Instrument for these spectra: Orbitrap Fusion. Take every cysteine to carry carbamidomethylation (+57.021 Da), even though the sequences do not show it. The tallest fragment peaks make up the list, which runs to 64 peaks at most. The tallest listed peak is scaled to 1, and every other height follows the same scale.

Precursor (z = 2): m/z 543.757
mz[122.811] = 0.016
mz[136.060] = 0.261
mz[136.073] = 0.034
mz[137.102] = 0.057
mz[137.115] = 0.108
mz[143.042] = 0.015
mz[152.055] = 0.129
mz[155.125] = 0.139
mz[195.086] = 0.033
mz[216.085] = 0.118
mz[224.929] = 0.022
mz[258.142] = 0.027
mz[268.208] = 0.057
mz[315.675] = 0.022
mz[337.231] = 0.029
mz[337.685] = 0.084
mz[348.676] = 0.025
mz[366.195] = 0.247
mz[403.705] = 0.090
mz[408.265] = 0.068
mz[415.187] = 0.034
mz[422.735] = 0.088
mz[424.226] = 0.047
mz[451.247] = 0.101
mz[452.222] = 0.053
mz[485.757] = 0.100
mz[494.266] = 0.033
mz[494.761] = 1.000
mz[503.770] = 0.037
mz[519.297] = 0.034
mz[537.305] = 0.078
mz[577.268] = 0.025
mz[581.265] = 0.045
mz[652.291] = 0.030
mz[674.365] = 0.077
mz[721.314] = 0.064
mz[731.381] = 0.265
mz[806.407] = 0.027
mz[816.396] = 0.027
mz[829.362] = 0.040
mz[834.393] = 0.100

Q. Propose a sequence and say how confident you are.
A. SGIGHEAS[+79.9663]LK[+8.0142] (99%)

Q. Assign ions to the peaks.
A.
mz,ion
494.76,p-H3PO4(2+)
731.38,y7-H3PO4
366.20,y7-H3PO4(2+)
155.13,y1
137.12,y1-H2O
451.25,y9-H3PO4(2+)
834.39,b9-H3PO4
422.74,y8-H3PO4(2+)
337.69,y6-H3PO4(2+)
537.31,y5-H3PO4
674.37,y6-H3PO4
408.27,y4-H3PO4
721.31,b8-H3PO4
268.21,y2
452.22,b5
424.23,a5
581.27,b6
829.36,y7
415.19,y7(2+)
195.09,internal GH
652.29,b7
337.23,y3-H3PO4
258.14,b3

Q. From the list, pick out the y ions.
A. y1, y2 and y7.

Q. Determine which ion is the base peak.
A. The ion p-H3PO4(2+) gives the peak at m/z 494.761; it corresponds to the whole peptide after loss of phosphoric acid.